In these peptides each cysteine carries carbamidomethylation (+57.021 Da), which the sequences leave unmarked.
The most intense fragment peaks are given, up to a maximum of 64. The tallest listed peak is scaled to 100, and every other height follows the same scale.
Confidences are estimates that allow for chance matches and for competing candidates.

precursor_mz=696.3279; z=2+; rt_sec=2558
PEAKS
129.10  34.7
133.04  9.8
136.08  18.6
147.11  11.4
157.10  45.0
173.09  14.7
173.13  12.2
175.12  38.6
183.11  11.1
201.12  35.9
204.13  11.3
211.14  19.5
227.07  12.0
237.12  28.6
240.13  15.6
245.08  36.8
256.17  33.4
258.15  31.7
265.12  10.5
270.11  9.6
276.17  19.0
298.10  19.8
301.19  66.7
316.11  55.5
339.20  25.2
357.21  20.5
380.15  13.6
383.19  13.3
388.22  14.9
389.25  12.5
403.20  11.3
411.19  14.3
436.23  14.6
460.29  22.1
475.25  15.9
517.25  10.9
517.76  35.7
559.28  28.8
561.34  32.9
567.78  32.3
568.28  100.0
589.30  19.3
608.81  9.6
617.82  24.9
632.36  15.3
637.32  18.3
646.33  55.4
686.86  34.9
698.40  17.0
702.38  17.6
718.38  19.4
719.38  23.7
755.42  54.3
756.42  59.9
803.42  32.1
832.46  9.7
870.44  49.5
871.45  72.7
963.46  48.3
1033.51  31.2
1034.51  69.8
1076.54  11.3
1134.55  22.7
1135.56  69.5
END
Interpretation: EDALCTLNSSPGK
Confidence: confident
Chemical formula: C56H94N16O23S | Mass error: +1.0 ppm | Explained intensity: 24% | Backbone bonds with an ion: 11 of 12
Labelled peaks:
- y1, 147.11
- y2, 204.13
- y3, 301.19
- y4, 388.22
- y5, 475.25
- y6, 589.30
- y7, 702.38
- y8, 803.42
- y9, 963.46
- y10, 1076.54
- b2, 245.08
- b3, 316.11
- y1-18, 129.10
- b2-18, 227.07
- b3-18, 298.10
- b4-18, 411.19
- imm C(cam), 133.04

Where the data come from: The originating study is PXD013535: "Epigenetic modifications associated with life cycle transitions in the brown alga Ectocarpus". Sample species: Ectocarpus siliculosus. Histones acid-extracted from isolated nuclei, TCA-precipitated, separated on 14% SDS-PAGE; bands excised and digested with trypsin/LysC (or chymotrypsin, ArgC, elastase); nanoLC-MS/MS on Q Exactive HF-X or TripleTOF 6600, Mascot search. The proteins were cleaved with trypsin. Fragmentation was carried out by HCD, with Q Exactive HF-X as the instrument.